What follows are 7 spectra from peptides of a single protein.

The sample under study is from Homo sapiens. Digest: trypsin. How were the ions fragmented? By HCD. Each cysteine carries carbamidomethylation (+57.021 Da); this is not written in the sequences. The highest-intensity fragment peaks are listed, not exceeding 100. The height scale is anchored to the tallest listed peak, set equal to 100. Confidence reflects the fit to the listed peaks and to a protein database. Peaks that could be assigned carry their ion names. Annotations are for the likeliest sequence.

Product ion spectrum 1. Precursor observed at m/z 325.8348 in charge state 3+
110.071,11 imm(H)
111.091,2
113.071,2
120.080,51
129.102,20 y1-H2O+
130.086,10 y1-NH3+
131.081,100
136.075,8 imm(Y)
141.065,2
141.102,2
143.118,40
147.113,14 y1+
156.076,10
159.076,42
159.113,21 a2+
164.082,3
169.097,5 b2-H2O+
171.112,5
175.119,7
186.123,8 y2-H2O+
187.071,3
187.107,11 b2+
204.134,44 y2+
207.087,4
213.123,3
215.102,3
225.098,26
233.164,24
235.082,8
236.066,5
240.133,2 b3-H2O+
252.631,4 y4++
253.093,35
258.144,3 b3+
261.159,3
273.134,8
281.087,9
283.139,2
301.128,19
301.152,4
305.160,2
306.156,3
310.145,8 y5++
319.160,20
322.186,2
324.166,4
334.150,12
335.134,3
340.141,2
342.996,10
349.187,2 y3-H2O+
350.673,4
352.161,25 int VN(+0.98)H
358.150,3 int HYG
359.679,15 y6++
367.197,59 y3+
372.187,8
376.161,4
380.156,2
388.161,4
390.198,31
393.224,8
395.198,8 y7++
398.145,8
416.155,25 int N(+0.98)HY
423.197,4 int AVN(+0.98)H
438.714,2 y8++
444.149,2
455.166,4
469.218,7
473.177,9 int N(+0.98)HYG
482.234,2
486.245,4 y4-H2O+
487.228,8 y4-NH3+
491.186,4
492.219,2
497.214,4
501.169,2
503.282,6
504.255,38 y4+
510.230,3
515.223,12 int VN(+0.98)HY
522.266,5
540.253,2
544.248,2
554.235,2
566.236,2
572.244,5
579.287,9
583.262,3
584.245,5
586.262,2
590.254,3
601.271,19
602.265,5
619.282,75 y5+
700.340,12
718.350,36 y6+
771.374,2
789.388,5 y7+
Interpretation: VSAVN(+0.98)HYGK
Reliability: very high, 99%

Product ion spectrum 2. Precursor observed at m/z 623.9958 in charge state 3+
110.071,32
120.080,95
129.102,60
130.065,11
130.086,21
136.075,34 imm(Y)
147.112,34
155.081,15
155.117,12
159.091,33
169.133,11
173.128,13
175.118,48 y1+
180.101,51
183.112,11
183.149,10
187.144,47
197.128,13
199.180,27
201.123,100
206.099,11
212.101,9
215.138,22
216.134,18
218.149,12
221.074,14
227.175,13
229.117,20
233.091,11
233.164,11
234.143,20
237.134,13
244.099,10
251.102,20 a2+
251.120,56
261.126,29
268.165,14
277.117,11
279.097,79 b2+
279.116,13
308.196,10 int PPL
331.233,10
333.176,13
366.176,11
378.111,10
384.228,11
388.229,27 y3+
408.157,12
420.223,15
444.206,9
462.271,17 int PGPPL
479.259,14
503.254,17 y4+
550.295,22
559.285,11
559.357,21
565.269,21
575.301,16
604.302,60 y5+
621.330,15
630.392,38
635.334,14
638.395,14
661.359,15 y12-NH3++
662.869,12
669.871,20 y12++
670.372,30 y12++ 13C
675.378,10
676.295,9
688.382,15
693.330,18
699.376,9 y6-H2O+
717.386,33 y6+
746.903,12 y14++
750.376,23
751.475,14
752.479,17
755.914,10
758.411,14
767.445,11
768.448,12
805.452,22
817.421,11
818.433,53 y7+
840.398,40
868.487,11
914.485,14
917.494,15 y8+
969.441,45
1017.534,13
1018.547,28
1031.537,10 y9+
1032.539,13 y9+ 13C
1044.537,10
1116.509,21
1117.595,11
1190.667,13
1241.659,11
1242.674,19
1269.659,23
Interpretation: YDVPGPPLNVTITDVNR
Reliability: very high, 99%
Probably mixed in: VHELAAEFISKPQNLEILEGEK/4 at m/z 624.33, with y1+ 147.112, b2+ 237.134, y3+ 333.176, b3+ 366.176, b4+ 479.259, b5+ 550.295, y5+ 575.301, b6+ 621.330, y6+ 688.382, b7+ 750.376, y7+ 817.421, y11+ 1269.659

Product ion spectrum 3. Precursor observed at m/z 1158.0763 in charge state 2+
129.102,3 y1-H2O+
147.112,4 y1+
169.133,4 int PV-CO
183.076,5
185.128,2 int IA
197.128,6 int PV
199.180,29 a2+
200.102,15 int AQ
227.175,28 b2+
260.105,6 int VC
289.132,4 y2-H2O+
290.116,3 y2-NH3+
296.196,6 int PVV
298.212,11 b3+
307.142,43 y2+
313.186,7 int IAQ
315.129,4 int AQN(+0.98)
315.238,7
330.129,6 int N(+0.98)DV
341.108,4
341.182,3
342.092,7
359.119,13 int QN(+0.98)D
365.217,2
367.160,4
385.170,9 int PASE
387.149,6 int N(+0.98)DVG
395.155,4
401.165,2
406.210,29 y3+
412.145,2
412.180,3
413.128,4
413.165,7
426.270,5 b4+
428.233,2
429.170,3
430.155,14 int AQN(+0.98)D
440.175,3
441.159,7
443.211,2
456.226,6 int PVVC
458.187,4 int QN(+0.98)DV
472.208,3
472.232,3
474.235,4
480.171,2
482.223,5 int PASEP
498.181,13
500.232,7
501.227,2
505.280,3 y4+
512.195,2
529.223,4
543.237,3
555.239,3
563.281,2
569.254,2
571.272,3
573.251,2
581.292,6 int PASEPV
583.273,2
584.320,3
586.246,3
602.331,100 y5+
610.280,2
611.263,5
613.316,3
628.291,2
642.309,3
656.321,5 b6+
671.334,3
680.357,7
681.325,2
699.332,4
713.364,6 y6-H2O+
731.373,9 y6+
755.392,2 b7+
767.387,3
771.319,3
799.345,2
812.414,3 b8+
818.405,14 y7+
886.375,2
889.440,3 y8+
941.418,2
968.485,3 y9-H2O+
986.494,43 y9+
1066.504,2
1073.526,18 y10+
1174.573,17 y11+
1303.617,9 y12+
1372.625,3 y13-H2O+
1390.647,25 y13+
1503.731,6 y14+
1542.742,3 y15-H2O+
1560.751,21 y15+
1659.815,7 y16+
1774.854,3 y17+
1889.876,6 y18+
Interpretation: IIAQN(+0.98)DVGLSETSPASEPVVCK
Reliability: very high, 99%

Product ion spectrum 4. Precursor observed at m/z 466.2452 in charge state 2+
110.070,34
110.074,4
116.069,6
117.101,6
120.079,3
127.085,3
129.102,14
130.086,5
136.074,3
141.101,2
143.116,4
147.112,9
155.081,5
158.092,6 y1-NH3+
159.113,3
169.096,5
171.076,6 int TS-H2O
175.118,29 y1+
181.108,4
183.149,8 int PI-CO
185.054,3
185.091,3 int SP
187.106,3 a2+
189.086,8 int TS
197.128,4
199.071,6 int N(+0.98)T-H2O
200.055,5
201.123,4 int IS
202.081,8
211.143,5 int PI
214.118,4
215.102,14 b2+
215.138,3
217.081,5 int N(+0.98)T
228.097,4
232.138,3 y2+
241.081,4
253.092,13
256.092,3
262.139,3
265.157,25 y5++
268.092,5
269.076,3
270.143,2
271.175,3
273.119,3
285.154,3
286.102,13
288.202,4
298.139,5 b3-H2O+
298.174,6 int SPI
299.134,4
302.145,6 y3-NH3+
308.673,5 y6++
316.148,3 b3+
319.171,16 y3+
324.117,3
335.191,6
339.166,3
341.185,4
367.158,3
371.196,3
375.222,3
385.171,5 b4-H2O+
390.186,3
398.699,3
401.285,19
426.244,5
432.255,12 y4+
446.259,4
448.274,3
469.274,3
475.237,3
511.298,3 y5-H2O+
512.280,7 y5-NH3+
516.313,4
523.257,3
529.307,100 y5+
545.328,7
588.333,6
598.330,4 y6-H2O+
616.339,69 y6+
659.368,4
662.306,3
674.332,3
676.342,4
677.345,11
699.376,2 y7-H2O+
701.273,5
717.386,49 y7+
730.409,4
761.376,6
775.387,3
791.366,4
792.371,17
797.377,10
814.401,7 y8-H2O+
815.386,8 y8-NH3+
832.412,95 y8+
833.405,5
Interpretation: VN(+0.98)TSPISGR
Reliability: very high, 99%

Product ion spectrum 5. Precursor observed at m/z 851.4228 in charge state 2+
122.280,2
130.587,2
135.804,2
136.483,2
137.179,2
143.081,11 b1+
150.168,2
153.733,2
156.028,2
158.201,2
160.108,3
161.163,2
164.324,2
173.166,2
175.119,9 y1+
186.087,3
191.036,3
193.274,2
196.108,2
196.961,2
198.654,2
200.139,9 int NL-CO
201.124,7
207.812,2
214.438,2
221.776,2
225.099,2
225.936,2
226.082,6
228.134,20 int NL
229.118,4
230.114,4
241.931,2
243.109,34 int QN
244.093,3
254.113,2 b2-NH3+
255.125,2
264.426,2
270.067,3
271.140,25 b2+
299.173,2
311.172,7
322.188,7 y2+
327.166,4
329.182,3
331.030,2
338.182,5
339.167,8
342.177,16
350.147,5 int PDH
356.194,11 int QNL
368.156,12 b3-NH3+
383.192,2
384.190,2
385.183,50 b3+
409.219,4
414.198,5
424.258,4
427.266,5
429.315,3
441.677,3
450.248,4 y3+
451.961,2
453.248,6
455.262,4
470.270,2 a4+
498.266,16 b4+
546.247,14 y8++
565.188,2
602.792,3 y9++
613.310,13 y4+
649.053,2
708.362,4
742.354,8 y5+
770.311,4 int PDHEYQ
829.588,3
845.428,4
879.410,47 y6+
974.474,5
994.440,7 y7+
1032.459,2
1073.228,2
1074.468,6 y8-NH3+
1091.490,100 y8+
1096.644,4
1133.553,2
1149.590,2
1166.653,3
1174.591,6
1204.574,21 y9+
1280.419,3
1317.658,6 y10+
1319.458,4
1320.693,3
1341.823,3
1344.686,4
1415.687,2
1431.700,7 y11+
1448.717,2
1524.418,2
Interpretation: (+43.01)-VQNLLPDHEYQFR
Reliability: very high, 99%

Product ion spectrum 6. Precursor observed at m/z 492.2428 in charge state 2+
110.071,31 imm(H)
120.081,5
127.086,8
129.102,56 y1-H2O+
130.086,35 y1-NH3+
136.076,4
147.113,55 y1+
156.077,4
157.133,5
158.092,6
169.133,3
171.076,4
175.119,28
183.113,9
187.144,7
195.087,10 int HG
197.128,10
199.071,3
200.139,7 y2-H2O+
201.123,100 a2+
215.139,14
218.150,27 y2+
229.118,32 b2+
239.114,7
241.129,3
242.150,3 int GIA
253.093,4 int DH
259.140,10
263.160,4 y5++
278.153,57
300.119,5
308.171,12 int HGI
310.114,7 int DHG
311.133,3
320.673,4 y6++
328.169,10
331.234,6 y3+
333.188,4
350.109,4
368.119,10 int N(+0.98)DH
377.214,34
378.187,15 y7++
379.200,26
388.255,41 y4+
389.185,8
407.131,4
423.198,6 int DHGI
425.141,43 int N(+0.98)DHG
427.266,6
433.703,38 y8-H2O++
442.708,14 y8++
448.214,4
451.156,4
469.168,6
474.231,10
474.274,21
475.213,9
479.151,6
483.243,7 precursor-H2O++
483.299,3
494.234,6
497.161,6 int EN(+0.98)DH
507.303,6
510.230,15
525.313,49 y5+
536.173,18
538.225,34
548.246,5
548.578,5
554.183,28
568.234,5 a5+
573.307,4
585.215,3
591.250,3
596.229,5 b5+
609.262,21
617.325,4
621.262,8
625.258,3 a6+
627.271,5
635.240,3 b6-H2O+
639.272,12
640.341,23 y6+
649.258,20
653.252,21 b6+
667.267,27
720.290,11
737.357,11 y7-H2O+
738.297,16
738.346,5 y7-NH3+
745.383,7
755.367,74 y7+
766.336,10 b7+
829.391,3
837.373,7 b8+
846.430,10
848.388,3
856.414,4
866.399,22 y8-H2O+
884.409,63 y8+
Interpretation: VEN(+0.98)DHGIAK
Reliability: very high, 99%

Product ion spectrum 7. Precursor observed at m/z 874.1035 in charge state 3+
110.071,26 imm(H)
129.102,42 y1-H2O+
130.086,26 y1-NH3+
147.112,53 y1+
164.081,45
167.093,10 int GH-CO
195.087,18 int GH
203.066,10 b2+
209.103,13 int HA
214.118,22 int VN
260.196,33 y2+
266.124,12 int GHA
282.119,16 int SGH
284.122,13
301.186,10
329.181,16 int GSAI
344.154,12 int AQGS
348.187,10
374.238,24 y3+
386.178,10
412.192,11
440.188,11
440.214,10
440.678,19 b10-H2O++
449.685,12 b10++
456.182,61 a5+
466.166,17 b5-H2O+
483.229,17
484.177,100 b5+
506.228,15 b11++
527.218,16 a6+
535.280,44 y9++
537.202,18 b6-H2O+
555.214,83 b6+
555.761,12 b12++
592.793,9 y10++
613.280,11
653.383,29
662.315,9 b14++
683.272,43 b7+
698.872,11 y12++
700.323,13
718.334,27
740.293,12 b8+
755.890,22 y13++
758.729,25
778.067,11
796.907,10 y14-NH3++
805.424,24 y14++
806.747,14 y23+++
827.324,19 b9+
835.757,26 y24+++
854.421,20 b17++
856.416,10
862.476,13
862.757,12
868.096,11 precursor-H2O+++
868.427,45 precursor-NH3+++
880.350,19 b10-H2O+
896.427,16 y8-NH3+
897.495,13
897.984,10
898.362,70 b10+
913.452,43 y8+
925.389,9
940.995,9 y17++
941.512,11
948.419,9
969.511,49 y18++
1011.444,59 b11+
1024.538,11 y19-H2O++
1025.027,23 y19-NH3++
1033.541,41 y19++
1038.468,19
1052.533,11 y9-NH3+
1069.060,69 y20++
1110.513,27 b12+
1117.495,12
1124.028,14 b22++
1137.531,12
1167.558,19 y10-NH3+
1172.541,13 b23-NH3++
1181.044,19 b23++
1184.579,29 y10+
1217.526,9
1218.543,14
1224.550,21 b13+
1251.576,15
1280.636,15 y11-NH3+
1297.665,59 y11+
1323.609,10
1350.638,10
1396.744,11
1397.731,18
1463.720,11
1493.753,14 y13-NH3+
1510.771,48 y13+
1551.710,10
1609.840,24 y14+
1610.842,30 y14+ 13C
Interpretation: N(+0.98)SSGHAQGSAIVNVLDRPGPCQNLK
Reliability: very high, 99%

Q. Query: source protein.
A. Titin (TTN, Q8WZ42).